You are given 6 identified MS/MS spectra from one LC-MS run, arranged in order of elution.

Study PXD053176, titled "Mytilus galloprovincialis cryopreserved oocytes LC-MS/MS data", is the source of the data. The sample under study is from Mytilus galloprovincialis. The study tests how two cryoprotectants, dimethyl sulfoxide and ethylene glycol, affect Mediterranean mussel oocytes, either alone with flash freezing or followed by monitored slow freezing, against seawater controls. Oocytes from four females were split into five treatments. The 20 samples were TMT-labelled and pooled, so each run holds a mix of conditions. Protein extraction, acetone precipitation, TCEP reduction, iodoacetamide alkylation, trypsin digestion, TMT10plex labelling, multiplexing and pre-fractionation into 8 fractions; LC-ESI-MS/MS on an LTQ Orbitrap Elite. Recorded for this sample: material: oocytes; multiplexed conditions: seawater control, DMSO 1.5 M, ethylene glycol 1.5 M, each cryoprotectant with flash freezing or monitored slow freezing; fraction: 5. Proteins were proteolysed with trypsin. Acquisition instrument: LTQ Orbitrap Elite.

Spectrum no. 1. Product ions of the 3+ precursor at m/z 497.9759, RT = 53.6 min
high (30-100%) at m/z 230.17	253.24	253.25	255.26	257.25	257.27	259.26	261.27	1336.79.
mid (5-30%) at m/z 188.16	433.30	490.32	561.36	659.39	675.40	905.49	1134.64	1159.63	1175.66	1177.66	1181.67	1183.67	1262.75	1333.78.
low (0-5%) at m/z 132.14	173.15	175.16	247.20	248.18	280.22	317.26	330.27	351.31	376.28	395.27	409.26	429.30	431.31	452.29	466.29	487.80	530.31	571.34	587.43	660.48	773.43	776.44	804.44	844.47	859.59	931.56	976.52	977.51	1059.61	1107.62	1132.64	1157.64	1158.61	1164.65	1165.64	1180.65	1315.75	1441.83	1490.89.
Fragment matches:
230.17	tag ion
376.28	y1
409.26	b3 2+
433.30	y2
466.29	b4 2+
490.32	y3
530.31	b6 2+
561.36	y4
587.43	b1
660.48	a2
675.40	y5
804.44	y6
905.49	y7
931.56	b4
1059.61	b6
What it could be:
1. [+229.1629]-K[+229.1629]TENAGGK[+229.1629], 0.90
Modifications: a TMT 6/10/11-plex tag on the N-terminus, a TMT 6/10/11-plex tag on K1 and a TMT 6/10/11-plex tag on K8
Chemical formula: C56[13C]12H117N14[15N]3O19
Protein match: Protein OS-9 (MGAL_10B063916, A0A8B6FSS6)
Taxon: Mytilus galloprovincialis

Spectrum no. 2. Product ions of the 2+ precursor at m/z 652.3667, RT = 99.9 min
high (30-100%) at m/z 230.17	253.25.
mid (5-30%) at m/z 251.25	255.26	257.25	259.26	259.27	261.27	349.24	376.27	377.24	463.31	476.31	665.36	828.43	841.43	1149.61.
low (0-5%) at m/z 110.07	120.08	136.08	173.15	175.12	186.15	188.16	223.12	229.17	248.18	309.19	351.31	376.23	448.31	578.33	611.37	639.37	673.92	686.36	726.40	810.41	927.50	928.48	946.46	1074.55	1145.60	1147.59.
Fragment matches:
120.08	imm. F
136.08	imm. Y
230.17	tag ion
349.24	a1
376.27	y1
377.24	b1
448.31	a2
463.31	y2
476.31	b2
578.33	y3
611.37	a3
639.37	b3
665.36	y4
726.40	b4
810.41	y5-H2O
828.43	y5
841.43	b5
927.50	y6
What it could be:
1. [+229.1629]-FVYSDSK[+229.1629], 0.99
Modifications: a TMT 6/10/11-plex tag on the N-terminus and a TMT 6/10/11-plex tag on K7
Chemical formula: C55[13C]8H96N10[15N]2O17
Protein match: Isoleucine--tRNA ligase, cytoplasmic (MGAL_10B019699, A0A8B6DZ60)
Taxon: Mytilus galloprovincialis

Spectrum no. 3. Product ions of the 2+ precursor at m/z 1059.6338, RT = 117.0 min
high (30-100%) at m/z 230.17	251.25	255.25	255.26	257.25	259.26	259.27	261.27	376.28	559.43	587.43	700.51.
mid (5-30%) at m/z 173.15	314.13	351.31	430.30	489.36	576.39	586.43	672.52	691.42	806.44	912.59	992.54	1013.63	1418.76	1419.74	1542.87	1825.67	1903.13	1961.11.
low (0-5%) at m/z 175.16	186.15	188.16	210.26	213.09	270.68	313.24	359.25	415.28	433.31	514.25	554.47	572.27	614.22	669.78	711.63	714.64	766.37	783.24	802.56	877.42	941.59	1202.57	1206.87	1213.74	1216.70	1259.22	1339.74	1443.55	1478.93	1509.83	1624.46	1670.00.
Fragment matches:
230.17	tag ion
314.13	internal PDT
359.25	y1-NH3
376.28	y1
489.36	y2
514.25	internal PDTIS
559.43	a1
576.39	y3
587.43	b1
672.52	a2
691.42	y4
700.51	b2
806.44	y5
912.59	b4
992.54	y7
1013.63	b5
1213.74	b7
1418.76	y11
1542.87	b10
What it could be:
1. [+229.1629]-K[+229.1629]IPDTISVDDSIK[+229.1629], 0.99
Modifications: a TMT 6/10/11-plex tag on the N-terminus, a TMT 6/10/11-plex tag on K1 and a TMT 6/10/11-plex tag on K13
Chemical formula: C86[13C]12H167N18[15N]3O29
Protein match: Cytochrome c oxidase subunit 5b (MGAL_10B081062, A0A8B6G2D2)
Taxon: Mytilus galloprovincialis

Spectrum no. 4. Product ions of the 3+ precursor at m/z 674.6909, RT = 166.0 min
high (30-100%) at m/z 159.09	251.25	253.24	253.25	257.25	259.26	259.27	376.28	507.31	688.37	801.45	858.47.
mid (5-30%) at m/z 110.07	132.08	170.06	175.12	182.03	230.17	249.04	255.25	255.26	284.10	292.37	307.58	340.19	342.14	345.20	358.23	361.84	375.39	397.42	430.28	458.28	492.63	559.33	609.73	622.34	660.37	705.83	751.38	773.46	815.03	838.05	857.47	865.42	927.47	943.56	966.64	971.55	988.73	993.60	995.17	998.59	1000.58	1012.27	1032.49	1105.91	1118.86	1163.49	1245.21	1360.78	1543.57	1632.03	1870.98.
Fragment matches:
159.09	imm. W
230.17	tag ion
345.20	b1
376.28	y1
430.28	a2
458.28	b2
507.31	y2
559.33	b3
622.34	y3
660.37	a4
688.37	b4
751.38	y4
773.46	a5
801.45	b5
858.47	b6
865.42	y5
943.56	a7
971.55	b7
What it could be:
1. [+229.1629]-DLTELGLWNEDMK[+229.1629], 0.99
Modifications: a TMT 6/10/11-plex tag on the N-terminus and a TMT 6/10/11-plex tag on K13
Chemical formula: C84[13C]8H146N18[15N]2O28S
Protein match: Ribonucleoside-diphosphate reductase subunit M1 (MGAL_10B016228, A0A8B6FGC7)
Taxon: Mytilus galloprovincialis

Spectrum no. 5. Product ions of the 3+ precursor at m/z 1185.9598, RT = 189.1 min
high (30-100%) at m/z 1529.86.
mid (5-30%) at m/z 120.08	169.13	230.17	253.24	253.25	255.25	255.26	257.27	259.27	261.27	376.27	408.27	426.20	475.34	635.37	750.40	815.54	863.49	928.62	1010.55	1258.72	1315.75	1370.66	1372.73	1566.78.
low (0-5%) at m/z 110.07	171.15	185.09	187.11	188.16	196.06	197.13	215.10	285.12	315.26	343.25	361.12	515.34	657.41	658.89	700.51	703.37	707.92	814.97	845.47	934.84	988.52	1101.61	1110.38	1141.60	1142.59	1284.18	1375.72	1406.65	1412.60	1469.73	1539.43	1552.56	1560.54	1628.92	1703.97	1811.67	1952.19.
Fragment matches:
120.08	imm. F
169.13	internal PV-CO
187.11	internal VD-CO
197.13	internal PV
215.10	internal VD
230.17	tag ion
315.26	a1
343.25	b1
361.12	internal GGDM
376.27	y1
408.27	b3 2+
426.20	internal PVGGD
475.34	y2
515.34	b5 2+
635.37	y3
700.51	b2
707.92	b10 2+
750.40	y4
814.97	b12 2+
815.54	b3
845.47	y5-H2O
863.49	y5
928.62	b4
1010.55	y6
1141.60	y7
1370.66	y10
1469.73	y11
1529.86	b11
1566.78	y12
1628.92	b12
What it could be:
1. [+229.1629]-IK[+229.1629]DITGGDGVDVVFDPVGGDMFLDC[+57.0215]VK[+229.1629], 0.99
Modifications: a TMT 6/10/11-plex tag on the N-terminus, a TMT 6/10/11-plex tag on K2, carbamidomethylation on C25 and a TMT 6/10/11-plex tag on K27
Chemical formula: C150[13C]12H258N33[15N]3O48S2
Protein match: NADPH2:quinone reductase (MGAL_10B038593, A0A8B6F1K9)
Taxon: Mytilus galloprovincialis

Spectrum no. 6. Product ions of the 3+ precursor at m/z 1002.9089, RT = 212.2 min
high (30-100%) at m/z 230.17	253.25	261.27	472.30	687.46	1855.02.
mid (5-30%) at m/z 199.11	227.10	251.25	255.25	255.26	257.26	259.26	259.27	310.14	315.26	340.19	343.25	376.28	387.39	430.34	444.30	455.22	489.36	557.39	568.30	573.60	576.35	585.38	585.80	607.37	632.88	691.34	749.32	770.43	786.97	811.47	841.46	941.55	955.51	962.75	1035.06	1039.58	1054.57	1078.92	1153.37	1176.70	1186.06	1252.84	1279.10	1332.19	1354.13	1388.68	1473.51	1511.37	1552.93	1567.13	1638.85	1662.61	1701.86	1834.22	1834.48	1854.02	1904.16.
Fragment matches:
230.17	tag ion
315.26	a1
340.19	internal EIP
343.25	b1
376.28	y1
444.30	a2
455.22	internal PEID
472.30	b2
489.36	y2
557.39	a3
568.30	internal PEIDL
585.38	b3
687.46	y4
811.47	b5
941.55	y6-NH3
1039.58	b7
1855.02	y14
What it could be:
1. [+229.1629]-LEIPEIDLPETVEEVLRDPTLK[+229.1629], 0.90
Modifications: a TMT 6/10/11-plex tag on the N-terminus and a TMT 6/10/11-plex tag on K22
Chemical formula: C130[13C]8H230N28[15N]2O43
Probable second peptide in the scan: [+229.1629]-TIYYANVNEDAFISSIVTTVEAK[+229.1629]/3 at m/z 1002.87, with y3 576.35, b3 607.37, b4 770.43, b5 841.46, b6 955.51, b7 1054.57, y9 1176.70